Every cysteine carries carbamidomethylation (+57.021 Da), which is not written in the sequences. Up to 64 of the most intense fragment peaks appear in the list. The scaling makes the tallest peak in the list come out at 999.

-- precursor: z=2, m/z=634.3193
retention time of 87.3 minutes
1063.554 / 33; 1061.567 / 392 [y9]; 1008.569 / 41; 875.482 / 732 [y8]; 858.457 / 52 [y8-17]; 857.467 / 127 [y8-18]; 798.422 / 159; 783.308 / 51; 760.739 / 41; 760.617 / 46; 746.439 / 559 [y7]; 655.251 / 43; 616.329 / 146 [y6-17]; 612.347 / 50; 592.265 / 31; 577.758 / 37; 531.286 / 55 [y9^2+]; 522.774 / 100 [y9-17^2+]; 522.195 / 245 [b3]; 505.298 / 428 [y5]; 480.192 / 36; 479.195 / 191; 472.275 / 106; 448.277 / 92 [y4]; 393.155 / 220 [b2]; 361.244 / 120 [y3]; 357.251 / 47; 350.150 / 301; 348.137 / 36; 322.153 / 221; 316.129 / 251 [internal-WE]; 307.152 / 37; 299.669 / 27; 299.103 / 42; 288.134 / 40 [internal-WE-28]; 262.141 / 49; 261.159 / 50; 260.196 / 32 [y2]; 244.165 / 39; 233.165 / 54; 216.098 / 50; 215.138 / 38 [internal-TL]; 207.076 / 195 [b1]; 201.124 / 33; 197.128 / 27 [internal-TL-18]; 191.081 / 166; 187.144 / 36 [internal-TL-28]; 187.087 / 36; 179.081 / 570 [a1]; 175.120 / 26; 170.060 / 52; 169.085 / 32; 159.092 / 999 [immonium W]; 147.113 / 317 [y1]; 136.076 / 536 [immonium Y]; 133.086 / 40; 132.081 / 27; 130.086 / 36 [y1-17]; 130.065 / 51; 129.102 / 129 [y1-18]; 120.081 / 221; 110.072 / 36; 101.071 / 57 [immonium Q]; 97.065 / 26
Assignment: [Carbamyl]-YWELQGSTLK
Reliability: secure, 99%
PTMs: carbamylation on the N-terminus; Formula: C58H86N14O18; Share of listed intensity explained: 72%; Cleavages seen: 8 of 9; Organism: Homo sapiens; Neutral mass: 1266.624 Da; Order not shown by the fragments: L4-Q5

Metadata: The sample material stems from Homo sapiens. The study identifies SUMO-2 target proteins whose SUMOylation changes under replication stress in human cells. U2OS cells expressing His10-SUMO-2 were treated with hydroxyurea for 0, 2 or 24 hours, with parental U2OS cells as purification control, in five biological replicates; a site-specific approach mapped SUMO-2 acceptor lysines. Sample conditions: strain: U2OS; treatment: untreated; time: 0 h; extract: His10-SUMO-2 conjugate purification (denaturing). Digestion: trypsin. Fragmentation | HCD.